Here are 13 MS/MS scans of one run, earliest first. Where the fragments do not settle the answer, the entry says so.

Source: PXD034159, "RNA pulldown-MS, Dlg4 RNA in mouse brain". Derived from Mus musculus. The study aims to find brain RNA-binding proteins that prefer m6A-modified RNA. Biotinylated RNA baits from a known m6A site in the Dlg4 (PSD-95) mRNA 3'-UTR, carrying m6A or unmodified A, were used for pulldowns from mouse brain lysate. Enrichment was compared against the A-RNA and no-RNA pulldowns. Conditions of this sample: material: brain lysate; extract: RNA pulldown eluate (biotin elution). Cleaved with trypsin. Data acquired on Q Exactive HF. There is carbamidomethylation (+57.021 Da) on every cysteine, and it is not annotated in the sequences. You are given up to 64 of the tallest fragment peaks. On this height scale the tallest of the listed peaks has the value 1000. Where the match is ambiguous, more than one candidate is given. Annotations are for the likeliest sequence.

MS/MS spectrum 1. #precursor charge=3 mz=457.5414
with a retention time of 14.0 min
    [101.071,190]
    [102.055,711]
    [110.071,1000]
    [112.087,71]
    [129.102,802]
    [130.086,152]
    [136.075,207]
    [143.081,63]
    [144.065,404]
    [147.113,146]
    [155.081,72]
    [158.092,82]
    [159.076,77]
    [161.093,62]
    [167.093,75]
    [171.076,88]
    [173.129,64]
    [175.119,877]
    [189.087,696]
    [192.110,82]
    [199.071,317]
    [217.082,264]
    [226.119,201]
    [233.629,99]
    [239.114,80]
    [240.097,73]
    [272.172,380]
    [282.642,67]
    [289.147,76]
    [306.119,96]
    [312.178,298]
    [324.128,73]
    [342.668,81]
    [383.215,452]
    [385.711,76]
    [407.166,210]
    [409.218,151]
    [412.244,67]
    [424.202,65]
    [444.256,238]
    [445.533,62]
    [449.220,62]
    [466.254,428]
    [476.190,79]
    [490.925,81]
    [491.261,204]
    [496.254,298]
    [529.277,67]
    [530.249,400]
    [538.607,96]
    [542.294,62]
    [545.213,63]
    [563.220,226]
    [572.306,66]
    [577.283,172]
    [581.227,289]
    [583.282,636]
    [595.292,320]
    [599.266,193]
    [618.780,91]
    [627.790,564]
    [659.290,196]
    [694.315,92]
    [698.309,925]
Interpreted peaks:
m/z 175.119: y1 +R
m/z 312.178: y2 +H
m/z 383.215: y3 +A
m/z 192.110: y3++
m/z 530.249: y4 +M(+15.99)
m/z 659.290: y5 +E
m/z 324.128: b3 +EGH
m/z 158.092: y1-NH3
m/z 466.254: y4-CH4SO
m/z 595.292: y5-CH4SO
m/z 306.119: b3-H2O
m/z 407.166: b4-H2O
m/z 581.227: b6-H2O
m/z 694.315: b7-H2O
m/z 102.055: a1
m/z 159.076: a2
m/z 110.071: immonium H
m/z 112.087: immonium R-NH3
Interpretation: EGHTSSLEM(+15.99)AHR
Reliability: 99%
Other contenders: none close
Precursor error: -1.5 ppm | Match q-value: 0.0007 | Residues the ladder does not order: E1-H3, T4-L7

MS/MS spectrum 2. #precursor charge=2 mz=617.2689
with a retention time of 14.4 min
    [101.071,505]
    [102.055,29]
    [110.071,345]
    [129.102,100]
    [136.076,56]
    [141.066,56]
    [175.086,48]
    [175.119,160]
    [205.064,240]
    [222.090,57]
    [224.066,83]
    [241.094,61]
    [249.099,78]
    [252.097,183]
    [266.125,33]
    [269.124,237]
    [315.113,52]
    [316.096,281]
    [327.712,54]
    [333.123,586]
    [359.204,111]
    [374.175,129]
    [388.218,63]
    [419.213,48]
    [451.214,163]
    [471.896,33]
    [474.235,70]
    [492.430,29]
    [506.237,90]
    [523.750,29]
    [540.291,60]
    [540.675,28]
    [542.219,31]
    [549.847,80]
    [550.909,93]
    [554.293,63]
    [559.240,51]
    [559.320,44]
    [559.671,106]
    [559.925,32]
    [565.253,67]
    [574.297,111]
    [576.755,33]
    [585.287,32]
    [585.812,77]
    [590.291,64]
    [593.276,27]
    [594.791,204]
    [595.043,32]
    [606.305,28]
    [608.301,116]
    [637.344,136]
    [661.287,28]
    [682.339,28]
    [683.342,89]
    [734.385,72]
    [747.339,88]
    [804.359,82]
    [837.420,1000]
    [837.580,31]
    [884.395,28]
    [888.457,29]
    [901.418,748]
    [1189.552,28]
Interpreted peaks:
m/z 175.119: y1 +R
m/z 359.204: y3 +PS
m/z 506.237: y4 +M(+15.99)
m/z 593.276: y5 +S
m/z 747.339: y7 +PG
m/z 374.175: y7++
m/z 804.359: y8 +G
m/z 901.418: y9 +P
m/z 451.214: y9++
m/z 205.064: b2 +M(+15.99)G
m/z 333.123: b3 +Q
m/z 683.342: y7-CH4SO
m/z 837.420: y9-CH4SO
m/z 884.395: y9-NH3
m/z 419.213: y9-CH4SO++
m/z 141.066: b2-CH4SO
m/z 269.124: b3-CH4SO
m/z 315.113: b3-H2O
m/z 316.096: b3-NH3
m/z 101.071: immonium Q
Interpretation: M(+15.99)GQPGPGSM(+15.99)PSR
Reliability: 99%
Other contenders: none close
Precursor error: -3.7 ppm | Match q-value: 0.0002 | Residues the ladder does not order: M1-G2, P6-G7, P10-S11

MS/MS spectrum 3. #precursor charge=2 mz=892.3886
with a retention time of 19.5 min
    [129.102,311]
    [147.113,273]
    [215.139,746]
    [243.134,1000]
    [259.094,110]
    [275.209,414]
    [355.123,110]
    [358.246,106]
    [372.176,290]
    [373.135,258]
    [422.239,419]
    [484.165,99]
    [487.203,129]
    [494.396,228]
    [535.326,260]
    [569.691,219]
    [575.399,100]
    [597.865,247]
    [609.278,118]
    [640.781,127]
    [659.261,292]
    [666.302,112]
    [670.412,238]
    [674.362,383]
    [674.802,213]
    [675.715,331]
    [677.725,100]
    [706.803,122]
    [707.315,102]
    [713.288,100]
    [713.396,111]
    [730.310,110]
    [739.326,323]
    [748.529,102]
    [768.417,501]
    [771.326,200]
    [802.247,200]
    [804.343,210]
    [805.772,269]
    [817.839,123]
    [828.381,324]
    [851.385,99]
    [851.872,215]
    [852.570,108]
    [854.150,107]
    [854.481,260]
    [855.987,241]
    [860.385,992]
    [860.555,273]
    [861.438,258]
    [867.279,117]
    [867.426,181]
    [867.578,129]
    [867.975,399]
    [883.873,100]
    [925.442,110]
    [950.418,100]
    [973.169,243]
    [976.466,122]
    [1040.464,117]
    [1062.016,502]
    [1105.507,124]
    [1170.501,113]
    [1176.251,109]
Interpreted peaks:
m/z 147.113: y1 +K
m/z 275.209: y2 +K
m/z 422.239: y3 +M(+15.99)
m/z 535.326: y4 +L
m/z 925.442: y7 +M(+15.99)NE
m/z 1040.464: y8 +D
m/z 706.803: y11++ +DQE
m/z 771.326: y12++ +E
m/z 243.134: b2 +LE
m/z 372.176: b3 +E
m/z 487.203: b4 +D
m/z 129.102: y1-H2O
m/z 358.246: y3-CH4SO
m/z 640.781: y10-NH3++
m/z 674.802: y11-CH4SO++
m/z 739.326: y12-CH4SO++
m/z 215.139: a2
m/z 860.385: prec-CH4SO++
m/z 883.873: prec-NH3++
m/z 355.123: EDQ-H2O internal
m/z 373.135: EDQ internal
Interpretation: LEEDQEDM(+15.99)NELM(+15.99)KK
Reliability: 99%
Other contenders: none close
Precursor error: -1.4 ppm | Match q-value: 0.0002 | Residues the ladder does not order: L1-E2, Q5-E6, M8-E10

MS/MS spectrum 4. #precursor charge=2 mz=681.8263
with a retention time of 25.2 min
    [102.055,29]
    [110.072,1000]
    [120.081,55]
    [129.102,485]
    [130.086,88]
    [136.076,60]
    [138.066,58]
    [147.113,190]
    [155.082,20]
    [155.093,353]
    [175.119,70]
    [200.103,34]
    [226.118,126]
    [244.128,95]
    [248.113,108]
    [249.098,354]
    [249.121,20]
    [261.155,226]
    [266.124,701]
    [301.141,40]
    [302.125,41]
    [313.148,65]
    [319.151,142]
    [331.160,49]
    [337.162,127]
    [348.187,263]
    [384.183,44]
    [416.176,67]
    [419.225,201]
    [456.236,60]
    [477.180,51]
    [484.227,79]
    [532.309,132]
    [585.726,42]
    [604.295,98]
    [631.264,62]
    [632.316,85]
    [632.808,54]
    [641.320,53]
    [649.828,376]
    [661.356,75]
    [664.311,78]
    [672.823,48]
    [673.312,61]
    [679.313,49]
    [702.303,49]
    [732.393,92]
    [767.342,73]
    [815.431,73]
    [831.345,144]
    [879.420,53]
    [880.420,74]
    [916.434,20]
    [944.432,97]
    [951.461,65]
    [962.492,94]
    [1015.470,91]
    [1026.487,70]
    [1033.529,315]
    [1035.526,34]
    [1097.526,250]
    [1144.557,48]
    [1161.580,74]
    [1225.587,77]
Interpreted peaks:
m/z 147.113: y1 +K
m/z 261.155: y2 +N
m/z 348.187: y3 +S
m/z 419.225: y4 +A
m/z 532.309: y5 +L
m/z 661.356: y6 +E
m/z 732.393: y7 +A
m/z 879.420: y8 +M(+15.99)
m/z 1026.487: y9 +F
m/z 1097.526: y10 +A
m/z 1225.587: y11 +Q
m/z 266.124: b2 +HQ
m/z 337.162: b3 +A
m/z 484.227: b4 +F
m/z 631.264: b5 +M(+15.99)
m/z 702.303: b6 +A
m/z 831.345: b7 +E
m/z 416.176: b7++
m/z 944.432: b8 +L
m/z 1015.470: b9 +A
m/z 129.102: y1-H2O
m/z 130.086: y1-NH3
m/z 244.128: y2-NH3
m/z 331.160: y3-NH3
m/z 815.431: y8-CH4SO
m/z 962.492: y9-CH4SO
m/z 1033.529: y10-CH4SO
m/z 604.295: y11-H2O++
m/z 248.113: b2-H2O
m/z 249.098: b2-NH3
m/z 319.151: b3-H2O
m/z 767.342: b7-CH4SO
m/z 456.236: a4
m/z 916.434: a8
m/z 649.828: prec-CH4SO++
m/z 672.823: prec-H2O++
m/z 673.312: prec-NH3++
m/z 200.103: QA internal
m/z 102.055: immonium E
m/z 110.072: immonium H
m/z 120.081: immonium F
Interpretation: HQAFM(+15.99)AELASNK
Reliability: 99%
Other contenders: none close
Precursor error: -1.3 ppm | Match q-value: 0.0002 | Residues the ladder does not order: none

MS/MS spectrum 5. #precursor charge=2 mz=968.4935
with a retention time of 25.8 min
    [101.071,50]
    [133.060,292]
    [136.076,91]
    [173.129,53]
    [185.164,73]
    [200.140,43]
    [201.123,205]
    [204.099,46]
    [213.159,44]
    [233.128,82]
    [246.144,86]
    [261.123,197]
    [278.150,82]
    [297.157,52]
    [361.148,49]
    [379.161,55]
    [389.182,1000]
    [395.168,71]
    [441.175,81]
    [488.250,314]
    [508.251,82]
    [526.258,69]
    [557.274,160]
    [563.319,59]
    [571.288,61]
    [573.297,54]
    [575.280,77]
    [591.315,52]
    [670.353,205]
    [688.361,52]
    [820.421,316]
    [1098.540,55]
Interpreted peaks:
m/z 261.123: b2 +YP
m/z 389.182: b3 +Q
m/z 557.274: b5 +AP
m/z 670.353: b6 +I
m/z 575.280: y11-H2O++
m/z 233.128: a2
m/z 185.164: IV-CO internal
m/z 213.159: IV internal
m/z 297.157: PQA internal
m/z 101.071: immonium Q
m/z 136.076: immonium Y
Interpretation: YPQAPIVMGYTSVGPEVK
Reliability: 60%
Other contenders: none close

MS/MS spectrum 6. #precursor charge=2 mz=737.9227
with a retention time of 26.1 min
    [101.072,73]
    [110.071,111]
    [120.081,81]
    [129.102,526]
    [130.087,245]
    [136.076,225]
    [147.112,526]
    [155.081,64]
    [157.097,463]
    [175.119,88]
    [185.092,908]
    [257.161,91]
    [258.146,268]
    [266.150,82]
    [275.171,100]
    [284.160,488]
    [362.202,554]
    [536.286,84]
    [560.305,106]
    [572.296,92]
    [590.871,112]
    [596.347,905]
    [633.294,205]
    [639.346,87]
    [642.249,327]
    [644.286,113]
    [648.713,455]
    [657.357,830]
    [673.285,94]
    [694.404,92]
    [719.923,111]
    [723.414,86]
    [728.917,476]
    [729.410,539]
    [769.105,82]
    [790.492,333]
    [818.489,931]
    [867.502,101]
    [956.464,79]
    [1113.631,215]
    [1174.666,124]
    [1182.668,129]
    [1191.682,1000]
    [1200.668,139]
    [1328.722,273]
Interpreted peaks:
m/z 147.112: y1 +K
m/z 275.171: y2 +Q
m/z 362.202: y3 +S
m/z 560.305: y5 +PT
m/z 657.357: y6 +P
m/z 867.502: y8 +PL
m/z 1191.682: y11 +PAR
m/z 596.347: y11++
m/z 694.404: y13++ +PV
m/z 185.092: b2 +SP
m/z 284.160: b3 +V
m/z 818.489: b8
m/z 1113.631: b11 +PPT
m/z 1200.668: b12 +S
m/z 1328.722: b13 +Q
m/z 129.102: y1-H2O
m/z 130.087: y1-NH3
m/z 257.161: y2-H2O
m/z 258.146: y2-NH3
m/z 639.346: y6-H2O
m/z 1174.666: y11-NH3
m/z 266.150: b3-H2O
m/z 1182.668: b12-H2O
m/z 157.097: a2
m/z 790.492: a8
m/z 728.917: prec-H2O++
m/z 729.410: prec-NH3++
m/z 101.072: immonium Q
Interpretation: SPVPARPLPPTSQK
Reliability: 99%
Other contenders: none close
Precursor error: +0.3 ppm | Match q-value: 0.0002 | Residues the ladder does not order: P4-R6, P7-L8, P10-T11

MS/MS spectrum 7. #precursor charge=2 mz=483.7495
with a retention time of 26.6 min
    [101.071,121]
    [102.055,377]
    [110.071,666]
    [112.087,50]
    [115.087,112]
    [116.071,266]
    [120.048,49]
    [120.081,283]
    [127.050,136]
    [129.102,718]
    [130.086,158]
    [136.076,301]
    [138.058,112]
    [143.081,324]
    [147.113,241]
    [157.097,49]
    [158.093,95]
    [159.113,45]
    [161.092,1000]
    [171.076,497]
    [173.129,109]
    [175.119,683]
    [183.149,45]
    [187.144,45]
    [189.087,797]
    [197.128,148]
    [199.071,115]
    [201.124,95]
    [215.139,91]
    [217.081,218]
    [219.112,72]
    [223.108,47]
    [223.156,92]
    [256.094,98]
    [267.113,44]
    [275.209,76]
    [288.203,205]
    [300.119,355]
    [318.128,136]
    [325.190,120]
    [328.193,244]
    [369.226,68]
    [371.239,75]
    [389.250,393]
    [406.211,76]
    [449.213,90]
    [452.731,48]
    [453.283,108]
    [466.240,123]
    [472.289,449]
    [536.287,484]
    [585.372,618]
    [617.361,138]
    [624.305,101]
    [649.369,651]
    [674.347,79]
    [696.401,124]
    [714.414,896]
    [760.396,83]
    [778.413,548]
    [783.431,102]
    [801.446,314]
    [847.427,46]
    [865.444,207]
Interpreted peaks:
m/z 175.119: y1 +R
m/z 288.203: y2 +L
m/z 389.250: y3 +T
m/z 536.287: y4 +M(+15.99)
m/z 649.369: y5 +L
m/z 325.190: y5++
m/z 778.413: y6 +E
m/z 865.444: y7 +S
m/z 189.087: b2 +TS
m/z 318.128: b3 +E
m/z 158.093: y1-NH3
m/z 371.239: y3-H2O
m/z 472.289: y4-CH4SO
m/z 585.372: y5-CH4SO
m/z 714.414: y6-CH4SO
m/z 760.396: y6-H2O
m/z 801.446: y7-CH4SO
m/z 847.427: y7-H2O
m/z 171.076: b2-H2O
m/z 300.119: b3-H2O
m/z 161.092: a2
m/z 187.144: TL-CO internal
m/z 197.128: TL-H2O internal
m/z 199.071: SE-H2O internal
m/z 215.139: TL internal
m/z 217.081: SE internal
m/z 102.055: immonium E
m/z 112.087: immonium R-NH3
Interpretation: TSELM(+15.99)TLR
Reliability: 99%
Other contenders: none close
Precursor error: -0.8 ppm | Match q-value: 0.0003 | Residues the ladder does not order: none

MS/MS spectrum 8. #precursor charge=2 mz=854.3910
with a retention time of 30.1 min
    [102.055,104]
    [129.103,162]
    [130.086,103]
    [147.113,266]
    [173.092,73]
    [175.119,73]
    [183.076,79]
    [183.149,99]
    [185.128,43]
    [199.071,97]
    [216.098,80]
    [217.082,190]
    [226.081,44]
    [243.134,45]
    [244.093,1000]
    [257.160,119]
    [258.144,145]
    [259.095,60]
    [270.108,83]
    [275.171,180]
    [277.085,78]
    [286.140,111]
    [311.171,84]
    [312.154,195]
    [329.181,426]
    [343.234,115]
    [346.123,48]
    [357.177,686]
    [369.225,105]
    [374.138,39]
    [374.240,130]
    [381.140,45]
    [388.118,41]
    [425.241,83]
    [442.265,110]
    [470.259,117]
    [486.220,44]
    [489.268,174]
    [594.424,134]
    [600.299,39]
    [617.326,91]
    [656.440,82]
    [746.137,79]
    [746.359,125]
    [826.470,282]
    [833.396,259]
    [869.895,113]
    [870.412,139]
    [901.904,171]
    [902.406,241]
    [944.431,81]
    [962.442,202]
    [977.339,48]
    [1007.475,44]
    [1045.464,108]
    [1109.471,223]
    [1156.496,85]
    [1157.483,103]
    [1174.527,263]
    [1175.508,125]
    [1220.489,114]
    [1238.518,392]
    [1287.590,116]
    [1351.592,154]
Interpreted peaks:
m/z 147.113: y1 +K
m/z 275.171: y2 +Q
m/z 374.240: y3 +V
m/z 489.268: y4 +D
m/z 617.326: y5 +Q
m/z 746.359: y6 +E
m/z 833.396: y7 +S
m/z 962.442: y8 +E
m/z 1109.471: y9 +M(+15.99)
m/z 1238.518: y10 +E
m/z 1351.592: y11 +I
m/z 244.093: b3 +GDA
m/z 357.177: b4 +L
m/z 470.259: b5 +I
m/z 129.103: y1-H2O
m/z 130.086: y1-NH3
m/z 257.160: y2-H2O
m/z 258.144: y2-NH3
m/z 600.299: y5-NH3
m/z 944.431: y8-H2O
m/z 1174.527: y10-CH4SO
m/z 226.081: b3-H2O
m/z 216.098: a3
m/z 329.181: a4
m/z 442.265: a5
m/z 185.128: AL internal
m/z 199.071: ES-H2O internal
m/z 217.082: ES internal
m/z 243.134: IE internal
m/z 277.085: EM(+15.99) internal
m/z 346.123: ESE internal
m/z 102.055: immonium E
Interpretation: GDALIEM(+15.99)ESEQDVQK
Reliability: 99%
Other contenders: none close
Precursor error: +0.3 ppm | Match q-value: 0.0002 | Residues the ladder does not order: G1-A3

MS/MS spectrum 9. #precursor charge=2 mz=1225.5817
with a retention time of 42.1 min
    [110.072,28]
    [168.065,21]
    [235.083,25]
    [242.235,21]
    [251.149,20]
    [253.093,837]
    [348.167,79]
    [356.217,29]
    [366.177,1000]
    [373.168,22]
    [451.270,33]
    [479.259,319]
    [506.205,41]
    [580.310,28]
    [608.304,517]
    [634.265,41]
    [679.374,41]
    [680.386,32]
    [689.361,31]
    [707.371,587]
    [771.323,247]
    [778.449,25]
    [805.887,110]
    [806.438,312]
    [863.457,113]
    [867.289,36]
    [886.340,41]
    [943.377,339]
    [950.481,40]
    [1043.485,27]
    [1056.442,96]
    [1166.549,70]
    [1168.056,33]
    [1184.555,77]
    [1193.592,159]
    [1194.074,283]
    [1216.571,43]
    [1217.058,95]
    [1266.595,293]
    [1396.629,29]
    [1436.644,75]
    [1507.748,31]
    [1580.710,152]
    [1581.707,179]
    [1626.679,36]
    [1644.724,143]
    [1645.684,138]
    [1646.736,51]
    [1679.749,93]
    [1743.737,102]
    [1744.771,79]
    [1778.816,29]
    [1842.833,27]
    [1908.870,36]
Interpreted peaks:
m/z 506.205: y4
m/z 634.265: y5 +Q
m/z 771.323: y6 +H
m/z 886.340: y7 +D
m/z 943.377: y8 +G
m/z 1056.442: y9 +I
m/z 1266.595: y11 +PL
m/z 1644.724: y15
m/z 1842.833: y17 +VV
m/z 1168.056: y21++
m/z 253.093: b2 +DH
m/z 366.177: b3 +I
m/z 479.259: b4 +I
m/z 608.304: b5 +E
m/z 707.371: b6 +V
m/z 806.438: b7 +V
m/z 863.457: b8 +G
m/z 950.481: b9 +S
m/z 1184.555: b11 +SM(+15.99)
m/z 373.168: y3-H2O
m/z 1396.629: y12-NH3
m/z 1580.710: y15-CH4SO
m/z 1626.679: y15-H2O
m/z 235.083: b2-H2O
m/z 348.167: b3-H2O
m/z 689.361: b6-H2O
m/z 1166.549: b11-H2O
m/z 580.310: a5
m/z 679.374: a6
m/z 1216.571: prec-H2O++
m/z 1217.058: prec-NH3++
m/z 251.149: HI internal
m/z 356.217: IIE internal
m/z 110.072: immonium H
m/z 1581.707: y15-CH4SO iso1
Interpretation: DHIIEVVGSSM(+15.99)PLIGDHQDEDK
Reliability: 99%
Other contenders: none close
Precursor error: +2.3 ppm | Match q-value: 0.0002 | Residues the ladder does not order: S10-M11, P12-L13, D19-K22

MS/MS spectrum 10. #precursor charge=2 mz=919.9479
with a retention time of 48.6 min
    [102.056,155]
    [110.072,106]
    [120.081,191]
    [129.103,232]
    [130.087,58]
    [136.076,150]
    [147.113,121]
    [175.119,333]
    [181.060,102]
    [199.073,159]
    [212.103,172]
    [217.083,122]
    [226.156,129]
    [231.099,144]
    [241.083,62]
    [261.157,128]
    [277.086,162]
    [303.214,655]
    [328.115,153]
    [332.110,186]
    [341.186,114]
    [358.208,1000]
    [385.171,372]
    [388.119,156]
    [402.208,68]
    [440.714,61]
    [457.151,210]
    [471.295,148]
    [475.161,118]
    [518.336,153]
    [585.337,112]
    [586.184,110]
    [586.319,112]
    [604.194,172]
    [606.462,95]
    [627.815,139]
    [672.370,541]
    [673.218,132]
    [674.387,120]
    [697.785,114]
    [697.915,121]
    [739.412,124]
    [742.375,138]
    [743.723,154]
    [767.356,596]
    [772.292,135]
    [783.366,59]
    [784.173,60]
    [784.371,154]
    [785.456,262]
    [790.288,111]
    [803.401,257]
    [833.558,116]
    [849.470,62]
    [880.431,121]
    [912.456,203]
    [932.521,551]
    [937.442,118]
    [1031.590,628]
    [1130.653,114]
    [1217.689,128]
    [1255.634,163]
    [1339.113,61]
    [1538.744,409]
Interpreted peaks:
m/z 147.113: y1 +K
m/z 261.157: y2 +N
m/z 358.208: y3 +P
m/z 471.295: y4 +L
m/z 585.337: y5 +N
m/z 672.370: y6 +S
m/z 785.456: y7 +I
m/z 932.521: y8 +F
m/z 1031.590: y9 +V
m/z 1130.653: y10 +V
m/z 1217.689: y11 +S
m/z 217.083: b2 +ES
m/z 475.161: b4 +EE
m/z 129.103: y1-H2O
m/z 130.087: y1-NH3
m/z 341.186: y3-NH3
m/z 803.401: y14-NH3++
m/z 199.073: b2-H2O
m/z 328.115: b3-H2O
m/z 457.151: b4-H2O
m/z 604.194: b5-H2O
m/z 790.288: b7-H2O
m/z 102.056: a1
m/z 212.103: PN internal
m/z 277.086: EM(+15.99) internal
m/z 120.081: immonium F
Interpretation: ESEEM(+15.99)SVVFISNLPNK
Reliability: 99%
Other contenders: none close
Precursor error: +2.4 ppm | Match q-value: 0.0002 | Residues the ladder does not order: E1-S2

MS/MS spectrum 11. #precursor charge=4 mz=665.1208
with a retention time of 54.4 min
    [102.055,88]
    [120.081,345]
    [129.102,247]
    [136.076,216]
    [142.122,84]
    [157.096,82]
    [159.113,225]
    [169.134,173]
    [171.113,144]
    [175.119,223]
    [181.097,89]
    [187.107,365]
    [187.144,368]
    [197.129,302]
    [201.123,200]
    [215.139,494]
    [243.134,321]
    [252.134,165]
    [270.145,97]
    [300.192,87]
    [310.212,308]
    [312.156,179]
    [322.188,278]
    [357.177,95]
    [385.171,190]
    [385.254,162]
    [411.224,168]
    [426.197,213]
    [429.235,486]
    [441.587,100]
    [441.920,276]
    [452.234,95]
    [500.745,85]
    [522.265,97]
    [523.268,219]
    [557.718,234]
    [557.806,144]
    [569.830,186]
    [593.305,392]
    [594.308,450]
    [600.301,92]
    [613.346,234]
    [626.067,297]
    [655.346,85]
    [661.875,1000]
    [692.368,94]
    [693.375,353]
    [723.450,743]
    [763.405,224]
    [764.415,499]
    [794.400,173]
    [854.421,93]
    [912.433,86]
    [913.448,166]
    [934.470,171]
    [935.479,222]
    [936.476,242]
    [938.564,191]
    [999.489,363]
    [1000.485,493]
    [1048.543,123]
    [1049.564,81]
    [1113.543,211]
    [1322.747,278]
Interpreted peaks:
m/z 175.119: y1 +R
m/z 385.254: y3 +PI
m/z 723.450: y6 +PQI
m/z 938.564: y8 +SK
m/z 569.830: y10++ +AE
m/z 613.346: y11++ +S
m/z 1322.747: y12 +P
m/z 661.875: y12++
m/z 441.587: y12+++
m/z 187.107: b2 +SV
m/z 300.192: b3 +I
m/z 429.235: b4 +E
m/z 1049.564: y20-H2O++
m/z 411.224: b4-H2O
m/z 159.113: a2
m/z 252.134: PTA-H2O internal
m/z 270.145: PTA internal
m/z 312.156: PVD internal
m/z 385.171: PSAE internal
m/z 426.197: PVDN internal
m/z 600.301: PSAESK internal
m/z 102.055: immonium E
Interpretation: SVIEIPTAPVDNVPSAESKPQIPIR
Reliability: 90%
Other contenders: none close
Precursor error: +4.0 ppm | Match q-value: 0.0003 | Residues the ladder does not order: S1-V2, I5-V13, A16-E17, S18-K19, P20-I22, P23-I24

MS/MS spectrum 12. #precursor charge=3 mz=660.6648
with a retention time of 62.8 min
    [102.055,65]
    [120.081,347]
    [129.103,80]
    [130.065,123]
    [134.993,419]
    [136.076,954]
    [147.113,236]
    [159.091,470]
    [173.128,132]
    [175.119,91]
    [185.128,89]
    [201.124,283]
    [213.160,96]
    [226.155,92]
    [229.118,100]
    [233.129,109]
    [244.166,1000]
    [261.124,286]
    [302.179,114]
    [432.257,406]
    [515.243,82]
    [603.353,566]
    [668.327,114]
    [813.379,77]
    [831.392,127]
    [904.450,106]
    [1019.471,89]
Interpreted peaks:
m/z 147.113: y1 +K
m/z 244.166: y2 +P
m/z 603.353: y5 +PYV
m/z 302.179: y5++
m/z 904.450: y7 +WD
m/z 1019.471: y8 +D
m/z 185.128: b2 +LA
m/z 515.243: b5 +TDN
m/z 129.103: y1-H2O
m/z 226.155: y2-H2O
m/z 668.327: b7-NH3
m/z 831.392: b8-NH3
m/z 201.124: ID-CO internal
m/z 229.118: ID internal
m/z 233.129: PY-CO internal
m/z 261.124: PY internal
m/z 136.076: immonium Y
m/z 159.091: immonium W
Interpretation: LATDNIGYIDWDPYVPK
Reliability: 90%
Other contenders: none close
Precursor error: +2.5 ppm | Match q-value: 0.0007 | Residues the ladder does not order: L1-A2, T3-N5, I6-I9, W11-D12, P13-V15

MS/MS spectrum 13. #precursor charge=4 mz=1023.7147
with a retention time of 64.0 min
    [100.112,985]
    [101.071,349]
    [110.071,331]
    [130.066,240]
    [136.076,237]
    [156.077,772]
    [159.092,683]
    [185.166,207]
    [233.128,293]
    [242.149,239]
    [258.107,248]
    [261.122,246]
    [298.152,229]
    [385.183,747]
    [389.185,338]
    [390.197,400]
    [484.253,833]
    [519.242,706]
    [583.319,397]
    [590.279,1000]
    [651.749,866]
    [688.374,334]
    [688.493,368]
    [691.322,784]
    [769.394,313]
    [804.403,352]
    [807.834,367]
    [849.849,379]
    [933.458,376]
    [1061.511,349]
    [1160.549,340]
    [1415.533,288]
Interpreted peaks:
m/z 390.197: y3 +NEK
m/z 519.242: y4 +E
m/z 590.279: y5 +A
m/z 691.322: y6 +T
m/z 804.403: y7 +L
m/z 933.458: y8 +E
m/z 1061.511: y9 +Q
m/z 651.749: b11++
m/z 807.834: b14++ +LQA
m/z 130.066: y2-NH3++
m/z 849.849: b15-NH3++
m/z 242.149: LQ internal
m/z 258.107: QE internal
m/z 385.183: QQQ internal
m/z 101.071: immonium Q
m/z 110.071: immonium H
Interpretation: M(+15.99)EENQHSTAEELQATLQELSDQQQM(+15.99)VQELTAENEK
Reliability: 90%
Other contenders: none close
Precursor error: +1.9 ppm | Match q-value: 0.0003 | Residues the ladder does not order: M1-E11, L12-A14, T15-V26, N33-K35